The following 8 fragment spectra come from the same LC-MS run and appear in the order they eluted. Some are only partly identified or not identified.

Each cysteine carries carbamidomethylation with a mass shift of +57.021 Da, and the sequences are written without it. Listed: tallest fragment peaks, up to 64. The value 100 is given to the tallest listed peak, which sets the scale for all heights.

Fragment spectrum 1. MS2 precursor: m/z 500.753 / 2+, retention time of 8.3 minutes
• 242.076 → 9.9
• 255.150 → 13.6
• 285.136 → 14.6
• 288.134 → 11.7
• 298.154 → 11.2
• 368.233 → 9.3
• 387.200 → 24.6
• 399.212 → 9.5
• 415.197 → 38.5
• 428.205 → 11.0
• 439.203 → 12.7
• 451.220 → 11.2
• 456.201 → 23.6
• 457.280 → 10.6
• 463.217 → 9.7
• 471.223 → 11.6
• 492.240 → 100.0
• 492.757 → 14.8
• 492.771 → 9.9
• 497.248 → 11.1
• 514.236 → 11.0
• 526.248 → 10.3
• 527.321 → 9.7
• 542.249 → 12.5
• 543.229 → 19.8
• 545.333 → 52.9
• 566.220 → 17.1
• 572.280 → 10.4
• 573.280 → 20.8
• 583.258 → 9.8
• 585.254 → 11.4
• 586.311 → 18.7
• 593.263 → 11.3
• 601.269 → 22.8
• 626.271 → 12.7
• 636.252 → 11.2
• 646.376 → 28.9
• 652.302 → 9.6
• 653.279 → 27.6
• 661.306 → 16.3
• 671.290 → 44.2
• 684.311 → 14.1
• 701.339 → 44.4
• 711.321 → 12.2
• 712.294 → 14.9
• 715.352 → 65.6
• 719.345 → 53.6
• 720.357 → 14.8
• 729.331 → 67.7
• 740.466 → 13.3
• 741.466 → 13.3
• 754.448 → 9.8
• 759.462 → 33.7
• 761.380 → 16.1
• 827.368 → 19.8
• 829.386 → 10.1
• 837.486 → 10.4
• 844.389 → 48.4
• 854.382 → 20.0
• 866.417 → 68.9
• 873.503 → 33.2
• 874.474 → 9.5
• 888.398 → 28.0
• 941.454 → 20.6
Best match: REEWQPR [0.85]; else other [0.15]
Fragment annotation: 255.150 -> y2-NH3, 387.200 -> a3, 415.197 -> b3, 492.240 -> precursor-NH3²⁺, 573.280 -> a4, 583.258 -> b4-H2O, 586.311 -> y4, 601.269 -> b4, 701.339 -> a5, 711.321 -> b5-H2O, 712.294 -> b5-NH3, 715.352 -> y5, 729.331 -> b5, 827.368 -> y6-NH3, 844.389 -> y6

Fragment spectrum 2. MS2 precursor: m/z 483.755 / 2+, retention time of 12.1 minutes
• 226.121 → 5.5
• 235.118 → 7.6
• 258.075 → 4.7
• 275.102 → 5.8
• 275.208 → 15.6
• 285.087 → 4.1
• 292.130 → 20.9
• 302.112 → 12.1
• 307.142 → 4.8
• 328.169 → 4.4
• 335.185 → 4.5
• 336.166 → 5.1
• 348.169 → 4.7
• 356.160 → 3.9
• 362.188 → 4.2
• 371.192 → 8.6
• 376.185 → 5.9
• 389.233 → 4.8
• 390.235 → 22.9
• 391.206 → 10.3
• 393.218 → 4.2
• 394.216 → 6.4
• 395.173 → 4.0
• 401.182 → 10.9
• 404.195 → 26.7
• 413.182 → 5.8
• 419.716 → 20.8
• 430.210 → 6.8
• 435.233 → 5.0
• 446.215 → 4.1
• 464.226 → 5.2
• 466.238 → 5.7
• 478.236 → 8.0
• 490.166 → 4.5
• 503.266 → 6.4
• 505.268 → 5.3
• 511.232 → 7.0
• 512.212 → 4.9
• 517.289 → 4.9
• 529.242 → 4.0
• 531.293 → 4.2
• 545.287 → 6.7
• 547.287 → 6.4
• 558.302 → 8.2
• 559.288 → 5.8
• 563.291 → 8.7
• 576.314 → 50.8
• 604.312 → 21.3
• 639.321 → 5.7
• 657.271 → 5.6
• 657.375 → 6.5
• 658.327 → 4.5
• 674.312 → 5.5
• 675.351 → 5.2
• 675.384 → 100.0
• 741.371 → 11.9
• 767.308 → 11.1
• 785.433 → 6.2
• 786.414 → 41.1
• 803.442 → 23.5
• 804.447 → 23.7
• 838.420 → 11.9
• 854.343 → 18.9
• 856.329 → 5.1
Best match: YQVWDKK [0.95]
Fragment annotation: 275.102 -> b2-NH3, 275.208 -> y2, 292.130 -> b2, 302.112 -> int WD, 390.235 -> y3, 393.218 -> y6-H2O²⁺, 401.182 -> int VWD, 430.210 -> int WDK, 529.242 -> int QVWD, 558.302 -> y4-H2O, 559.288 -> y4-NH3, 576.314 -> y4, 657.375 -> y5-H2O, 675.384 -> y5, 785.433 -> y6-H2O, 786.414 -> y6-NH3, 803.442 -> y6, 804.447 -> y6 M+1

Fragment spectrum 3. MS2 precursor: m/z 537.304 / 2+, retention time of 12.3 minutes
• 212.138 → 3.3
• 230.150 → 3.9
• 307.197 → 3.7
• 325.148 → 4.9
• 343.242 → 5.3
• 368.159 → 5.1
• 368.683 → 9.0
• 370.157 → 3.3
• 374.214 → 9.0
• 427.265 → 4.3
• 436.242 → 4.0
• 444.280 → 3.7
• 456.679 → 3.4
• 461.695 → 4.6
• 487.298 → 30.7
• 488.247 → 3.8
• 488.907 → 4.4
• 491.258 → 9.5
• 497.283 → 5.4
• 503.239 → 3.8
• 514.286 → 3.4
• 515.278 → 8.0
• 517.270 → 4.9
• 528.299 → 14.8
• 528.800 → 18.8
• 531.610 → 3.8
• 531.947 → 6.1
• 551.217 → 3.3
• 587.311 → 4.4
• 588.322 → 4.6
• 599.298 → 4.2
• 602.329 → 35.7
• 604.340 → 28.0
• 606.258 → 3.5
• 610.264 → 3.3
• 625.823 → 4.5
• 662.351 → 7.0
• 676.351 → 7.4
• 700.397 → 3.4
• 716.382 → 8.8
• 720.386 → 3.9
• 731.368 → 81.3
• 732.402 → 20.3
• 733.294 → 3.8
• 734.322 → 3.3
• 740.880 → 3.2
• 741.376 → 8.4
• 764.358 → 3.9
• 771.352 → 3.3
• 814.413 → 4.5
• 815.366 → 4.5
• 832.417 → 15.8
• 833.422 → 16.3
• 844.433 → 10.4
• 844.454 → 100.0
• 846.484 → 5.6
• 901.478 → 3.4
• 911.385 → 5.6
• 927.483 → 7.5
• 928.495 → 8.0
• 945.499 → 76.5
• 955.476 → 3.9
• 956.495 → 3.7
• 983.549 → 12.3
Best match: KTIEDIQAR [0.95]
Fragment annotation: 212.138 -> b2-H2O, 230.150 -> b2, 374.214 -> y3, 487.298 -> y4, 528.299 -> precursor-H2O²⁺, 528.800 -> precursor-H2O²⁺ M+1, 587.311 -> b5, 602.329 -> y5, 700.397 -> b6, 731.368 -> y6, 844.454 -> y7, 927.483 -> y8-H2O, 945.499 -> y8

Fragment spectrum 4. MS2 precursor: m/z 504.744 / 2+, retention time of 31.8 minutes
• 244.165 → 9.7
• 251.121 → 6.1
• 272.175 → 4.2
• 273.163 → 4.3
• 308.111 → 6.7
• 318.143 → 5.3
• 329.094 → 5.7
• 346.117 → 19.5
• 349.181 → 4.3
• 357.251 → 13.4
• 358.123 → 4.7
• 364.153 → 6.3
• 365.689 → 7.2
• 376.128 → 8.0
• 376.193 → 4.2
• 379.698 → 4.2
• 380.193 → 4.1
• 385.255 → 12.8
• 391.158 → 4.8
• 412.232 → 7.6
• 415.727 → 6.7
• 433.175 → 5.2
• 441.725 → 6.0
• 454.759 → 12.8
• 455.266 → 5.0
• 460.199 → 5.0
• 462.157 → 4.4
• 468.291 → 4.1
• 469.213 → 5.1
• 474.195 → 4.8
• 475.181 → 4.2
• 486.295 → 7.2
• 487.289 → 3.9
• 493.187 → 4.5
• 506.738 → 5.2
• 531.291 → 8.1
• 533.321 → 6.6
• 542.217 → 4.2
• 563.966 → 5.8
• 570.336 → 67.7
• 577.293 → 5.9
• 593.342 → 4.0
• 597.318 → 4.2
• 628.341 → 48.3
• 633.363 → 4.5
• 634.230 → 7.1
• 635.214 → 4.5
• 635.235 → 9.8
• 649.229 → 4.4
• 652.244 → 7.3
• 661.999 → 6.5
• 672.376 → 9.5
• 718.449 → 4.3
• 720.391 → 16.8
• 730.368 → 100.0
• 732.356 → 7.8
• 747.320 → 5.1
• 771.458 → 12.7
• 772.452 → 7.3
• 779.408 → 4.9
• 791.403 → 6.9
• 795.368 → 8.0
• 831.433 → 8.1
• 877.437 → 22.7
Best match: MFCGQIPR [0.80]; else other [0.20]
Fragment annotation: 251.121 -> a2, 272.175 -> y2, 346.117 -> int CGQ, 365.689 -> y6²⁺, 385.255 -> y3, 493.187 -> int FCGQ, 570.336 -> y5, 730.368 -> y6, 877.437 -> y7

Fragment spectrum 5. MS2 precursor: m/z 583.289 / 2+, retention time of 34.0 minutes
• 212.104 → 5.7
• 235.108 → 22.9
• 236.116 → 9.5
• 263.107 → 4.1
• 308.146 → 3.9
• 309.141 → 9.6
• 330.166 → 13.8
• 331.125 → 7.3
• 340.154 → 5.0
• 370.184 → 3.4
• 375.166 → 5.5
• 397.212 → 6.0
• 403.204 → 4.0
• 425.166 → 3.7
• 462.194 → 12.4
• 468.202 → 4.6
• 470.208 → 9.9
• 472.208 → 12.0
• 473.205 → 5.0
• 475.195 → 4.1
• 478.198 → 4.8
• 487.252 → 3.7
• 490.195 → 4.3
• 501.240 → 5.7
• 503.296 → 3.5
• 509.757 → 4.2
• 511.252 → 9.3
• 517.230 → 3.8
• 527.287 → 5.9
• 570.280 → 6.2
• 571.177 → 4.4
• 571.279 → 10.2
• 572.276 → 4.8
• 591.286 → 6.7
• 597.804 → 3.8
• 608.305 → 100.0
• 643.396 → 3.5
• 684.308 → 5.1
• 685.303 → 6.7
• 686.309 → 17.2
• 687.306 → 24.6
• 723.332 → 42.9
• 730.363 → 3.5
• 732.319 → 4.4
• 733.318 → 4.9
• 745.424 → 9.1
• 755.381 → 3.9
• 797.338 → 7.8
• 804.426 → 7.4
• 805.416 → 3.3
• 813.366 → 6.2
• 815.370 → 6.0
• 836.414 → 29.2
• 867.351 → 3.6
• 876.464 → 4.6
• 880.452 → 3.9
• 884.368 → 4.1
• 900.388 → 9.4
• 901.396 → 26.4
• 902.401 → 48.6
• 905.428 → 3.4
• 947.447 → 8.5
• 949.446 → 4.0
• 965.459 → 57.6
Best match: SIEIDPNYSK [0.95]
Fragment annotation: 330.166 -> b3, 375.166 -> int PNY, 397.212 -> y3, 490.195 -> int DPNY, 511.252 -> y4, 608.305 -> y5, 723.332 -> y6, 836.414 -> y7, 947.447 -> y8-H2O, 965.459 -> y8

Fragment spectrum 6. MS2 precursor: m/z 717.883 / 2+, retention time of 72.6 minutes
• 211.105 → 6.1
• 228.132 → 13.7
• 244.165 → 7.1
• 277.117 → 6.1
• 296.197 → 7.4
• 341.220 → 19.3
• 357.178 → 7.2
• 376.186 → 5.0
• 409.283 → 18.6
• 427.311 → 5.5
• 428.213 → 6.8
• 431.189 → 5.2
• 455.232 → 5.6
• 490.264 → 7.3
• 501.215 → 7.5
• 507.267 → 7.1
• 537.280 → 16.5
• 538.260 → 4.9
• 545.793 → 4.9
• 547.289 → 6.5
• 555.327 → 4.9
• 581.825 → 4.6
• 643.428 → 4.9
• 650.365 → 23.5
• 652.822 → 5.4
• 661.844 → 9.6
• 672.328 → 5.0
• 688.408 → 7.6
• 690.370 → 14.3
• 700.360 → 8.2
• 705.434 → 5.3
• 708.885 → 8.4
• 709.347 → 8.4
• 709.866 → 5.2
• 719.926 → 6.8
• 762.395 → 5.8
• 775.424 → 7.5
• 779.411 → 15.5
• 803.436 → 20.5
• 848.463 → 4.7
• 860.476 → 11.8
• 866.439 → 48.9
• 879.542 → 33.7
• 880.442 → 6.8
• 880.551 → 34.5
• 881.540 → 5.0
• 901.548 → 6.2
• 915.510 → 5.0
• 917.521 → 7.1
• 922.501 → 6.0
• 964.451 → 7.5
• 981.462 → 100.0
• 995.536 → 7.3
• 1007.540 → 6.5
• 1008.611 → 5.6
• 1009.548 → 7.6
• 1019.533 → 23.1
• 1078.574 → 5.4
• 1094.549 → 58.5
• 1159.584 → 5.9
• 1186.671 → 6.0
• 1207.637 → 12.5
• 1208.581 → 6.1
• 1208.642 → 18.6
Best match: LNLLDSEINTFR [0.99]
Fragment annotation: 211.105 -> b2-NH3, 228.132 -> b2, 341.220 -> b3, 357.178 -> int EIN, 537.280 -> y4, 650.365 -> y5, 652.822 -> y11-NH3²⁺, 708.885 -> precursor-H2O²⁺, 779.411 -> y6, 866.439 -> y7, 964.451 -> y8-NH3, 981.462 -> y8, 1094.549 -> y9, 1207.637 -> y10, 1208.642 -> y10 M+1

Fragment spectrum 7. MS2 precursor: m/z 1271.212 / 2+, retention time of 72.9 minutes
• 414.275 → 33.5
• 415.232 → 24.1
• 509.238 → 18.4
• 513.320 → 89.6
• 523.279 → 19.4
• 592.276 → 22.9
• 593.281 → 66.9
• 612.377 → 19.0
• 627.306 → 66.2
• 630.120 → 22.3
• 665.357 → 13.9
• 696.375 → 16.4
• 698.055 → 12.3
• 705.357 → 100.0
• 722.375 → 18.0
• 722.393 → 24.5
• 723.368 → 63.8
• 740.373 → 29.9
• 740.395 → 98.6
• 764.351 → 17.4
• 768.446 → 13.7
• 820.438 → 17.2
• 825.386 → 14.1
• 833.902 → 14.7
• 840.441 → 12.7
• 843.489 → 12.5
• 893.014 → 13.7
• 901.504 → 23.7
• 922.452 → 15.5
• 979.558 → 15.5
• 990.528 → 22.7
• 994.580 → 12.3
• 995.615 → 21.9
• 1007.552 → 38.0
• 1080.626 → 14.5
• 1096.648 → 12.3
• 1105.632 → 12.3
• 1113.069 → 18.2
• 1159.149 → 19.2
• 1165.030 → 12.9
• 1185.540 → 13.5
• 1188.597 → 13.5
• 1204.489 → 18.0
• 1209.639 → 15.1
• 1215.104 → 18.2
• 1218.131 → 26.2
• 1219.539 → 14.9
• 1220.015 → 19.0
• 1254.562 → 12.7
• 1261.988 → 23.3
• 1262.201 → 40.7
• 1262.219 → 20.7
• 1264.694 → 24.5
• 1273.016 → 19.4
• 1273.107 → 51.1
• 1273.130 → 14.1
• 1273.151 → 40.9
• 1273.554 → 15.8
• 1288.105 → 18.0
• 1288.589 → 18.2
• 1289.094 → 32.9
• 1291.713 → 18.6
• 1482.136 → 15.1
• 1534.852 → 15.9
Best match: no peptide assigned

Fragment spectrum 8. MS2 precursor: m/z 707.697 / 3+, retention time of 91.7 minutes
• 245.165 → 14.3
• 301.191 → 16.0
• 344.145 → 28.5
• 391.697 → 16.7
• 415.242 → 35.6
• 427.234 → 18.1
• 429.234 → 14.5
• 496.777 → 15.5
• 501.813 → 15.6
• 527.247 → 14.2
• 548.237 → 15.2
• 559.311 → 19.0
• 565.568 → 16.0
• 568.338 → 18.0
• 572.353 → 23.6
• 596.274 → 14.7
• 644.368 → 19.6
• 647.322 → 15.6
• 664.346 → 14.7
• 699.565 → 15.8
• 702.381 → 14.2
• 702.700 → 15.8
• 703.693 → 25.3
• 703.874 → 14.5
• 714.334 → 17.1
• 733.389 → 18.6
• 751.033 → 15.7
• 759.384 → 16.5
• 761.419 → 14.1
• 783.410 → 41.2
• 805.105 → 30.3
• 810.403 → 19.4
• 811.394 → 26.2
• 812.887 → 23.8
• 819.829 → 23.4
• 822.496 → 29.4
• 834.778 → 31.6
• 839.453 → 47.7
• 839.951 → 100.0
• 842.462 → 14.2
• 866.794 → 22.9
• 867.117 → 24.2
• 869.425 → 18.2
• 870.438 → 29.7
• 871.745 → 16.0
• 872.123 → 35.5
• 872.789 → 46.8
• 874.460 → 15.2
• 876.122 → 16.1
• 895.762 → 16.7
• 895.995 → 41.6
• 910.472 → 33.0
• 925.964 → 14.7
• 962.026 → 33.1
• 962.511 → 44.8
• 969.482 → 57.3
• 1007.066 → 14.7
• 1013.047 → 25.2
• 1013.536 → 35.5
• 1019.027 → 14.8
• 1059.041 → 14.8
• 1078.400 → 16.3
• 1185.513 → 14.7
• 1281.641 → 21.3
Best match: no reliable match

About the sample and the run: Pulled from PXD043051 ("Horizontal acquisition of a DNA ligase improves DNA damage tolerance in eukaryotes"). Sample species: Adineta vaga. Conditions of this sample: material: whole animal soluble protein extract. Proteolysis was carried out with trypsin. Measured on timsTOF Pro.